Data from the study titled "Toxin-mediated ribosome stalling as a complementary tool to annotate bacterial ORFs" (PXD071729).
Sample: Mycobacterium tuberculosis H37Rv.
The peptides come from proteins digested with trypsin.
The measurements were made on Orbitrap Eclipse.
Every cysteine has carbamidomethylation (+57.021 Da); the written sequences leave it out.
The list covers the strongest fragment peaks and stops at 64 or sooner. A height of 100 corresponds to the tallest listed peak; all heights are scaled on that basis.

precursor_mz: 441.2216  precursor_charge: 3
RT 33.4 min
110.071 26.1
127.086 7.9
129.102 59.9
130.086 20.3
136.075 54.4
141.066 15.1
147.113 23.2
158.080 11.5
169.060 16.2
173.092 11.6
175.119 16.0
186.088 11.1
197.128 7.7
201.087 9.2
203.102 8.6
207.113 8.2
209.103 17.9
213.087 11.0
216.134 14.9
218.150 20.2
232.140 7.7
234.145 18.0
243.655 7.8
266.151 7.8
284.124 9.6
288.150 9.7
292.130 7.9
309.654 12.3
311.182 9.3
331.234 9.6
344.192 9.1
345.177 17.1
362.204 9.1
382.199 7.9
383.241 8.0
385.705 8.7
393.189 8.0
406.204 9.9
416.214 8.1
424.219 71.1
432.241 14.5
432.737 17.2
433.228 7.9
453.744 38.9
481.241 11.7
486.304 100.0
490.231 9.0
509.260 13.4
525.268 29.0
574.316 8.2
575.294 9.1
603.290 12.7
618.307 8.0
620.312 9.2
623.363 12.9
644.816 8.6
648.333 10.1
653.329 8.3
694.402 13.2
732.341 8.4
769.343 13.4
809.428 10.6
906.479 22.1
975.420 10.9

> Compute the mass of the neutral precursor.
Mass (neutral) 1320.643 Da, computed as (m/z − 1.00728) × 3.

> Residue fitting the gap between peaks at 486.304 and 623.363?
Here the gap is 137.059, a match for histidine (H) with its residue mass of 137.059.

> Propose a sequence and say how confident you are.
ANTEPDAHPTLR, 99%

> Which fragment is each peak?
{"110.071": "imm H", "169.060": "b2-NH3", "175.119": "y1", "186.088": "b2", "243.655": "y4++", "284.124": "internal-PDA", "453.744": "y8++", "486.304": "y4", "509.260": "y9-H2O++", "623.363": "y5", "694.402": "y6", "809.428": "y7", "906.479": "y8"}

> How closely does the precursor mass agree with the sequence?
That is an error of +0.6 ppm, since the calculated m/z is 441.2214.